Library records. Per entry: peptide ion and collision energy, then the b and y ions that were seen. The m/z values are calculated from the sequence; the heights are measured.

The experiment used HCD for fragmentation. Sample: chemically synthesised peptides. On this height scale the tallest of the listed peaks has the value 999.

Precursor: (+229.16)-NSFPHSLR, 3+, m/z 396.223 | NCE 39
Mz 431.245 Int 999 <b2>
Mz 175.119 Int 619 <y1>
Mz 375.235 Int 529 <y3>
Mz 512.294 Int 410 <y4>
Mz 609.347 Int 290 <y5>
Mz 256.651 Int 150 <y4++>
Mz 288.203 Int 120 <y2>
Mz 578.314 Int 100 <b3>
Mz 305.177 Int 40 <y5++>
Mz 344.213 Int 30 <b1>
Mz 756.415 Int 20 <y6>

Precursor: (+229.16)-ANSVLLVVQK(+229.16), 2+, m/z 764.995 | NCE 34
Mz 714.435 Int 999 <b5>
Mz 827.519 Int 924 <b6>
Mz 603.403 Int 850 <y3>
Mz 376.276 Int 790 <y1>
Mz 601.351 Int 745 <b4>
Mz 504.334 Int 716 <y2>
Mz 926.587 Int 656 <b7>
Mz 702.471 Int 567 <y4>
Mz 815.555 Int 507 <y5>
Mz 502.282 Int 492 <b3>
Mz 928.639 Int 492 <y6>
Mz 301.207 Int 403 <b1>
Mz 1025.656 Int 328 <b8>
Mz 415.250 Int 313 <b2>
Mz 1027.708 Int 119 <y7>
Mz 1228.783 Int 119 <y9>
Mz 1153.714 Int 104 <b9>
Mz 1114.740 Int 89 <y8>

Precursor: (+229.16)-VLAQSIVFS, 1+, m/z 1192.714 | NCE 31
Mz 728.450 Int 999 <b5>
Mz 940.603 Int 979 <b7>
Mz 841.534 Int 859 <b6>
Mz 641.418 Int 609 <b4>
Mz 513.360 Int 420 <b3>
Mz 442.323 Int 400 <b2>
Mz 329.239 Int 320 <b1>
Mz 1087.671 Int 290 <b8>
Mz 253.118 Int 10 <y2>

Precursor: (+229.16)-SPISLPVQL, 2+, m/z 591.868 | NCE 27
Mz 727.455 Int 999 <b5>
Mz 923.576 Int 370 <b7>
Mz 456.282 Int 330 <y4>
Mz 260.160 Int 280 <y2>
Mz 614.371 Int 190 <b4>
Mz 527.339 Int 50 <b3>
Mz 317.202 Int 30 <b1>
Mz 824.508 Int 30 <b6>
Mz 569.366 Int 20 <y5>
Mz 132.102 Int 10 <y1>
Mz 359.229 Int 10 <y3>
Mz 1051.635 Int 10 <b8>

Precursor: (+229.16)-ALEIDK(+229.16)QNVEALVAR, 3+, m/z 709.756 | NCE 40
Mz 175.119 Int 999 <y1>
Mz 678.912 Int 869 <y10++>
Mz 799.961 Int 869 <b10++>
Mz 543.334 Int 789 <b3>
Mz 771.445 Int 729 <b5>
Mz 301.207 Int 689 <b1>
Mz 685.906 Int 689 <b8++>
Mz 835.480 Int 689 <b11++>
Mz 529.346 Int 549 <y5>
Mz 414.291 Int 400 <b2>
Mz 735.440 Int 310 <b9++>
Mz 628.884 Int 290 <b7++>
Mz 871.500 Int 250 <y8>
Mz 564.855 Int 240 <b6++>
Mz 658.388 Int 230 <y6>
Mz 656.418 Int 200 <b4>
Mz 892.022 Int 190 <b12++>
Mz 977.075 Int 190 <b14++>
Mz 999.558 Int 180 <y9>
Mz 246.156 Int 170 <y2>
Mz 757.457 Int 170 <y7>
Mz 792.967 Int 160 <y12++>
Mz 736.425 Int 140 <y11++>
Mz 914.031 Int 140 <y14++>
Mz 857.488 Int 120 <y13++>
Mz 345.224 Int 110 <y3>
Mz 458.309 Int 100 <y4>
Mz 941.556 Int 50 <b13++>
Mz 1471.843 Int 50 <y11>
Mz 1356.816 Int 40 <y10>
Mz 1584.927 Int 20 <y12>
Mz 1669.953 Int 20 <b11>

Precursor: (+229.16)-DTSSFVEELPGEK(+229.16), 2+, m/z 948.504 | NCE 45
Mz 345.197 Int 999 <b1>
Mz 659.393 Int 799 <y4>
Mz 620.309 Int 749 <b4>
Mz 767.377 Int 599 <b5>
Mz 376.276 Int 589 <y1>
Mz 533.277 Int 410 <b3>
Mz 446.245 Int 380 <b2>
Mz 995.488 Int 320 <b7>
Mz 866.446 Int 310 <b6>
Mz 1124.531 Int 180 <b8>
Mz 562.340 Int 160 <y3>
Mz 772.477 Int 90 <y5>
Mz 1030.562 Int 20 <y7>
Mz 1237.615 Int 20 <b9>
Mz 901.519 Int 10 <y6>

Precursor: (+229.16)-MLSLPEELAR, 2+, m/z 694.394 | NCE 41
Mz 561.327 Int 999 <b3>
Mz 674.411 Int 909 <b4>
Mz 175.119 Int 879 <y1>
Mz 361.211 Int 719 <b1>
Mz 474.295 Int 420 <b2>
Mz 714.378 Int 410 <y6>
Mz 359.240 Int 390 <y3>
Mz 488.283 Int 370 <y4>
Mz 914.494 Int 290 <y8>
Mz 1027.578 Int 280 <y9>
Mz 900.506 Int 250 <b6>
Mz 1029.549 Int 240 <b7>
Mz 827.462 Int 130 <y7>
Mz 246.156 Int 120 <y2>
Mz 617.325 Int 40 <y5>
Mz 1142.633 Int 30 <b8>
Mz 771.464 Int 20 <b5>
Mz 357.693 Int 10 <y6++>

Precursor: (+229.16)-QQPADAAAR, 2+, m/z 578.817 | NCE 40
Mz 388.230 Int 999 <y4>
Mz 175.119 Int 869 <y1>
Mz 769.404 Int 589 <b5>
Mz 486.287 Int 509 <b2>
Mz 358.229 Int 440 <b1>
Mz 671.347 Int 390 <y7>
Mz 911.478 Int 180 <b7>
Mz 840.441 Int 160 <b6>
Mz 799.406 Int 150 <y8>
Mz 982.516 Int 90 <b8>
Mz 246.156 Int 40 <y2>
Mz 317.193 Int 30 <y3>

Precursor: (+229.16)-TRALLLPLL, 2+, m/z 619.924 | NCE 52
Mz 671.440 Int 999 <b4>
Mz 336.224 Int 795 <b4++>
Mz 784.524 Int 632 <b5>
Mz 487.319 Int 611 <b2>
Mz 392.766 Int 550 <b5++>
Mz 558.356 Int 469 <b3>
Mz 245.186 Int 367 <y2>
Mz 331.218 Int 245 <b1>
Mz 342.239 Int 122 <y3>
Mz 132.102 Int 102 <y1>
Mz 449.308 Int 102 <b6++>
Mz 897.608 Int 82 <b6>

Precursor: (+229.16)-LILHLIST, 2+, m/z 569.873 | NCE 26
Mz 410.286 Int 999 <b5++>
Mz 353.744 Int 719 <b4++>
Mz 466.828 Int 420 <b6++>
Mz 706.481 Int 230 <b4>
Mz 510.344 Int 220 <b7++>
Mz 569.422 Int 190 <b3>
Mz 819.565 Int 110 <b5>
Mz 207.098 Int 40 <y2>
Mz 320.182 Int 20 <y3>
Mz 456.338 Int 20 <b2>
Mz 932.649 Int 20 <b6>
Mz 343.254 Int 10 <b1>
Mz 433.266 Int 10 <y4>

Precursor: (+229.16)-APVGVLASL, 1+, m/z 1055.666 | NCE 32
Mz 301.207 Int 999 <b1>
Mz 653.418 Int 979 <b5>
Mz 766.502 Int 729 <b6>
Mz 554.350 Int 609 <b4>
Mz 837.540 Int 500 <b7>
Mz 497.328 Int 430 <b3>
Mz 755.466 Int 340 <y8>
Mz 924.572 Int 210 <b8>
Mz 398.260 Int 150 <b2>
Mz 219.134 Int 40 <y2>
Mz 290.171 Int 20 <y3>
Mz 403.255 Int 20 <y4>
Mz 559.345 Int 20 <y6>

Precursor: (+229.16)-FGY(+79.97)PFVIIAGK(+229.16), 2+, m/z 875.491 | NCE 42
Mz 434.260 Int 999 <b2>
Mz 677.290 Int 859 <b3>
Mz 504.334 Int 809 <y3>
Mz 433.297 Int 739 <y2>
Mz 377.239 Int 689 <b1>
Mz 617.418 Int 559 <y4>
Mz 376.276 Int 380 <y1>
Mz 730.502 Int 380 <y5>
Mz 921.411 Int 300 <b5>
Mz 1020.479 Int 250 <b6>
Mz 1073.692 Int 190 <y8>
Mz 1133.563 Int 150 <b7>
Mz 829.571 Int 140 <y6>
Mz 1246.647 Int 60 <b8>
Mz 774.343 Int 40 <b4>
Mz 976.639 Int 30 <y7>
Mz 1317.685 Int 20 <b9>
Mz 1373.743 Int 20 <y10>

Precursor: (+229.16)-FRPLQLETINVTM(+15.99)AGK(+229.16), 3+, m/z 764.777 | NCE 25
Mz 770.956 Int 999 <b11++>
Mz 721.422 Int 981 <b10++>
Mz 752.417 Int 666 <y5>
Mz 821.480 Int 543 <b12++>
Mz 504.334 Int 526 <y3>
Mz 433.297 Int 491 <y2>
Mz 664.400 Int 438 <b9++>
Mz 651.370 Int 333 <y4>
Mz 607.858 Int 263 <b8++>
Mz 930.516 Int 263 <b14++>
Mz 376.712 Int 245 <y5++>
Mz 894.998 Int 245 <b13++>
Mz 965.529 Int 210 <y7>
Mz 557.335 Int 158 <b7++>
Mz 851.486 Int 123 <y6>
Mz 376.276 Int 105 <y1>
Mz 1327.794 Int 88 <b9>
Mz 326.189 Int 70 <y4++>
Mz 483.268 Int 70 <y7++>
Mz 1441.836 Int 70 <b10>
Mz 1540.905 Int 70 <b11>
Mz 426.247 Int 53 <y6++>
Mz 959.027 Int 53 <b15++>
Mz 1113.662 Int 53 <b7>
Mz 1214.709 Int 53 <b8>
Mz 492.813 Int 35 <b6++>
Mz 1179.661 Int 35 <y9>
Mz 533.340 Int 18 <b2>
Mz 539.810 Int 18 <y8++>
Mz 590.334 Int 18 <y9++>
Mz 871.535 Int 18 <b5>
Mz 1078.613 Int 18 <y8>

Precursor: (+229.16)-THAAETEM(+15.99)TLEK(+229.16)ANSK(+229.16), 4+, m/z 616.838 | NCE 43
Mz 468.277 Int 999 <b2>
Mz 270.161 Int 979 <b3++>
Mz 234.642 Int 799 <b2++>
Mz 305.679 Int 619 <b4++>
Mz 567.848 Int 609 <y6++>
Mz 539.314 Int 509 <b3>
Mz 624.390 Int 480 <y7++>
Mz 370.200 Int 470 <b5++>
Mz 674.914 Int 430 <y8++>
Mz 503.326 Int 420 <y5++>
Mz 610.351 Int 360 <b4>
Mz 739.394 Int 310 <b5>
Mz 463.308 Int 300 <y2>
Mz 577.351 Int 270 <y3>
Mz 331.218 Int 260 <b1>
Mz 648.388 Int 240 <y4>
Mz 376.276 Int 230 <y1>
Mz 420.724 Int 220 <b6++>
Mz 485.246 Int 130 <b7++>
Mz 969.484 Int 70 <b7>
Mz 748.431 Int 60 <y9++>
Mz 840.441 Int 50 <b6>
Mz 558.763 Int 30 <b8++>